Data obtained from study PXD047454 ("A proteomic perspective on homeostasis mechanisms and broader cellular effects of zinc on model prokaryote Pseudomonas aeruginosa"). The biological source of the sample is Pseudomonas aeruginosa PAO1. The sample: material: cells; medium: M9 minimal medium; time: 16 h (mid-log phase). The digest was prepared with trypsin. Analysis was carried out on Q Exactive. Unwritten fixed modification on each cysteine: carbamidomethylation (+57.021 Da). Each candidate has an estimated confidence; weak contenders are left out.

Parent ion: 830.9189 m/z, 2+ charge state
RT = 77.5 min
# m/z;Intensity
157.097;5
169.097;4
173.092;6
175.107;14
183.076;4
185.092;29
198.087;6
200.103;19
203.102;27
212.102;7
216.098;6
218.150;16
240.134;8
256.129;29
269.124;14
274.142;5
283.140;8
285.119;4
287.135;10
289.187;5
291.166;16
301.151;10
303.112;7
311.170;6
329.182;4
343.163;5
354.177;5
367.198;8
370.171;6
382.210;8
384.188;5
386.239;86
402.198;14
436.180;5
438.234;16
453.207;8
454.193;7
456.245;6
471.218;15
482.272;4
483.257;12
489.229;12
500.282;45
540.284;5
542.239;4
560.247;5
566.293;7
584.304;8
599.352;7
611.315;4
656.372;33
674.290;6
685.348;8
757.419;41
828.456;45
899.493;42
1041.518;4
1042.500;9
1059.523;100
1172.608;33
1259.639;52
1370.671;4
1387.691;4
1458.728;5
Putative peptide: TTAQSICAATGVNPAAK
Conf.: high
Close rivals: -
PTMs: only the fixed ones
Elemental formula: C68H117N21O25S
Precursor mass error: -1.1 ppm
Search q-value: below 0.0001
Protein: Small ribosomal subunit protein uS13 (rpsM, Q9HWF7)
Residues: 28-44
Protein's organism: Pseudomonas aeruginosa
Measured neutral mass: 1659.823 Da
Stretches of unproven order: A16-K17
Peaks accounted for: internal-GV (157.10), internal-PA (169.10), internal-TA (173.09), a2 (175.11), b2-H2O (185.09), internal-QS-H2O (198.09), internal-AQ (200.10), b2 (203.10), internal-NP (212.10), internal-QS (216.10), y2 (218.15), internal-PAA (240.13), b3-H2O (256.13), internal-AQS-H2O (269.12), b3 (274.14), internal-NPA (283.14), internal-AQS (287.14), y3 (289.19), internal-TAQ (301.15), internal-CAA (303.11), internal-VNP (311.17), internal-QSI (329.18), internal-NPAA (354.18), internal-VNPA (382.21), b4-H2O (384.19), y4 (386.24), b4 (402.20), b5-H2O (471.22), y5-NH3 (483.26), b5 (489.23), y5 (500.28), b6-H2O (584.30), y6 (599.35), y7 (656.37), y14-H2O²⁺ (685.35), y8 (757.42), y9 (828.46), y10 (899.49), y11-H2O (1041.52), y11-NH3 (1042.50), y11 (1059.52), y12 (1172.61), y13 (1259.64), y14-NH3 (1370.67), y14 (1387.69), y15 (1458.73)